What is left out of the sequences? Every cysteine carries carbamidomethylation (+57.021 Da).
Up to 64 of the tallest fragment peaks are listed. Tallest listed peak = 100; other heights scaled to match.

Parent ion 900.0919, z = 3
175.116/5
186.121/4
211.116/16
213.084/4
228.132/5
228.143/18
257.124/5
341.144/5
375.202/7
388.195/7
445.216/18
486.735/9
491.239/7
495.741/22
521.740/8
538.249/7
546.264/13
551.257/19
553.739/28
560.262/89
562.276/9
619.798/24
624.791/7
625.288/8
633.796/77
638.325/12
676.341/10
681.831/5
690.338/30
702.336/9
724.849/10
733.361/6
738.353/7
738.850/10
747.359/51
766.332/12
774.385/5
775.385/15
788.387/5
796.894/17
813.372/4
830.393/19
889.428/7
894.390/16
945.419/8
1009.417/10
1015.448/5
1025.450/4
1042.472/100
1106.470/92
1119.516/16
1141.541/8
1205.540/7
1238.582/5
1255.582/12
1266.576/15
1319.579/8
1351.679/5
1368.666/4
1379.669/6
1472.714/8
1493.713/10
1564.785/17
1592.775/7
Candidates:
#1 ARPPSEHNTEFLNVPDQGM[Oxidation]AGMQR (prob. 99%)
Mods: oxidation on M19
Explained intensity: 89%
Source protein: Unconventional myosin-If (MYO1F, O00160)
Protein positions: 997-1020
Species: Homo sapiens
Peaks accounted for: 175.116 = y1, 491.239 = y4, 562.276 = y5, 766.332 = y7, 894.390 = y8, 1009.417 = y9, 1106.470 = y10, 553.739 = y10(2+), 1205.540 = y11, 1319.579 = y12, 228.143 = b2, 638.325 = b6, 775.385 = b7, 388.195 = b7(2+), 889.428 = b8, 445.216 = b8(2+), 495.741 = b9(2+), 1119.516 = b10, 560.262 = b10(2+), 1266.576 = b11, 633.796 = b11(2+), 1379.669 = b12, 690.338 = b12(2+), 1493.713 = b13, 747.359 = b13(2+), 1592.775 = b14, 796.894 = b14(2+), 702.336 = y7-CH4SO, 830.393 = y8-CH4SO, 945.419 = y9-CH4SO, 1042.472 = y10-CH4SO, 521.740 = y10-CH4SO(2+), 1141.541 = y11-CH4SO, 1255.582 = y12-CH4SO, 1368.666 = y13-CH4SO, 211.116 = b2-NH3, 486.735 = b9-H2O(2+), 551.257 = b10-H2O(2+), 624.791 = b11-H2O(2+), 625.288 = b11-NH3(2+), 738.353 = b13-H2O(2+), 738.850 = b13-NH3(2+), 788.387 = b14-NH3(2+), 1238.582 = a11, 1351.679 = a12, 1564.785 = a14, 228.132 = internal-LN, 341.144 = internal-PDQ, 375.202 = internal-FLN

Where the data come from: The sample is from Homo sapiens. The sample: clinical group: histologically normal; time: adult; material: CD8+ T cells; extract: basic reversed-phase peptide fractionation; method: basic reversed-phase fractionation, LTQ Orbitrap Elite; fraction: 10. Digested with trypsin. Dissociation method: HCD.